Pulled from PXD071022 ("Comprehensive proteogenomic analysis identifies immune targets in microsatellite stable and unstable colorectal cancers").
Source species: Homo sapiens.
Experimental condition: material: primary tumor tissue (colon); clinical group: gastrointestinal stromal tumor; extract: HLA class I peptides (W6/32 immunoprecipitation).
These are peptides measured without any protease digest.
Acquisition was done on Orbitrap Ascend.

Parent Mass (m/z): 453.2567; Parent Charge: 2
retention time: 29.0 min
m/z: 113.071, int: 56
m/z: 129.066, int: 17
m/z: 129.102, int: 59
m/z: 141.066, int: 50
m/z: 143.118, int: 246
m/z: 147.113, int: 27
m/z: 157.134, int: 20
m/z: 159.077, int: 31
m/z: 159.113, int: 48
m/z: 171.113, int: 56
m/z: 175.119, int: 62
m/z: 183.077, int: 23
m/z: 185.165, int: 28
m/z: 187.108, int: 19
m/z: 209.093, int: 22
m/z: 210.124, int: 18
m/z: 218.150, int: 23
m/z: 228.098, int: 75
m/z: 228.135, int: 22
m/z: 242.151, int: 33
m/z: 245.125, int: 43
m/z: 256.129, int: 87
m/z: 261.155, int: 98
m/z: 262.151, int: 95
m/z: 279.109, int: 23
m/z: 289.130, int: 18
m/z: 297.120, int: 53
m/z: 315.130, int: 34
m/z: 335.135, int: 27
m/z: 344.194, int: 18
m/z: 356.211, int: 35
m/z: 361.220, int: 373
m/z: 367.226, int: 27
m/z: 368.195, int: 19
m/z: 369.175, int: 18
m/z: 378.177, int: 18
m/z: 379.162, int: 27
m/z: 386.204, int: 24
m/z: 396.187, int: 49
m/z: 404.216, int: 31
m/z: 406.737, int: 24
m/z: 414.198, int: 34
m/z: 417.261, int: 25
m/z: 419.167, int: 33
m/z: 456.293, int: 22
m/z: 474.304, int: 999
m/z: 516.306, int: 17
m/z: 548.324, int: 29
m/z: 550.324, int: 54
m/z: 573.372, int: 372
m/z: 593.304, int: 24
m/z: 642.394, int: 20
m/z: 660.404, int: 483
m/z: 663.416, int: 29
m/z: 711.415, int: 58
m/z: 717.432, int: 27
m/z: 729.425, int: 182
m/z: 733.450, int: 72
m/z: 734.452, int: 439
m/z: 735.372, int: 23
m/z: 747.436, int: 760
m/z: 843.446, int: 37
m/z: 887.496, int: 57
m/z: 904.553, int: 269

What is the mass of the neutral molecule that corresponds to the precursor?
Subtract 1.00728 from the m/z and multiply the result by 2: 904.499 Da.

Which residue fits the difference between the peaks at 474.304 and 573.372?
A residue mass of 99.068, that of valine (V), matches the observed gap of 99.068.

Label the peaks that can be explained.
y1+ (175.119), y2+ (262.151), y3+ (361.220), y4+ (474.304), y5+ (573.372), y6+ (660.404), y7+ (747.436), b2+ (159.077), y2-NH3+ (245.125), y3-NH3+ (344.194), y4-H2O+ (456.293), y6-H2O+ (642.394), y7-H2O+ (729.425), b2-H2O+ (141.066), b3-H2O+ (228.098), b4-H2O+ (315.130), b5-H2O+ (414.198), int SV-CO (159.113), int SV (187.108)

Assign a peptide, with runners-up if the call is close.
GTSSVIVSR [99%]